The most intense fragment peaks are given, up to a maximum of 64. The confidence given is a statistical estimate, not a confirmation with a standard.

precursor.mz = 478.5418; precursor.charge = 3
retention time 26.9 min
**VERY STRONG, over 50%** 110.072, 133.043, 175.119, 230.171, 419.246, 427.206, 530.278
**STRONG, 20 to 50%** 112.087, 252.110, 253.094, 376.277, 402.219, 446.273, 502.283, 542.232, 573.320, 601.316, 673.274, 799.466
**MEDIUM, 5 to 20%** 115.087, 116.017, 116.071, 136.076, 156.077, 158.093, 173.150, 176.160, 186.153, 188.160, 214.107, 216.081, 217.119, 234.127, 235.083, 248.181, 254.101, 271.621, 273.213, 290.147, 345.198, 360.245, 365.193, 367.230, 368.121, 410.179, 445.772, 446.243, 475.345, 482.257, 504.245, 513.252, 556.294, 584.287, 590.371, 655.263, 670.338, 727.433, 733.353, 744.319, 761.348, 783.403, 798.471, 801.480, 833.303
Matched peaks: 110.07: immonium H, 112.09: immonium R-NH3, 133.04: immonium C(cam), 158.09: y1-NH3, 175.12: y1, 214.11: y3²⁺, 230.17: cleaved tag, 253.09: int(DH), 271.62: y4²⁺, 290.15: y2, 345.20: b1, 368.12: int(DHD), 402.22: b2, 410.18: y3-NH3, 427.21: y3, 502.28: a3, 513.25: b3-NH3, 530.28: b3, 542.23: y4, 573.32: a4, 584.29: b4-NH3, 601.32: b4, 655.26: y5-H2O, 673.27: y5, 733.35: a5, 744.32: b5-NH3, 761.35: b5, 833.30: y6
Best hit: (tmt)-DGQAC(cam)MDHDR
Conf.: confident
Runners-up: n/a
PTMs: a TMT 6/10/11-plex tag on the N-terminus and carbamidomethylation on C5 | Theoretical neutral mass: 1432.6026 Da | Intensity explained: 63% | Bond coverage: 9 of 9 | Protein match: Leucine--tRNA ligase, cytoplasmic (CDC60, P26637) | Residues: 258-267 | Species: Saccharomyces cerevisiae | Measured neutral mass: 1432.604 Da | Stretches of unproven order: none

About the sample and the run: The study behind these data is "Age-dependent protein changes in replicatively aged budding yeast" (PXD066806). This one is from Saccharomyces cerevisiae. The study asks which nuclear proteins change in abundance in the earliest stages of replicative aging in budding yeast. Nuclei from young daughter cells (about 0-2 generations) and moderately aged mother cells (about 6-7 generations) from mini-chemostat aging devices were compared by TMT proteomics, with 5 biological replicates per group multiplexed together. Sample conditions: strain: BY4743 (diploid); material: isolated nuclei. Proteins were subjected to digestion with trypsin. Which instrument? Q Exactive.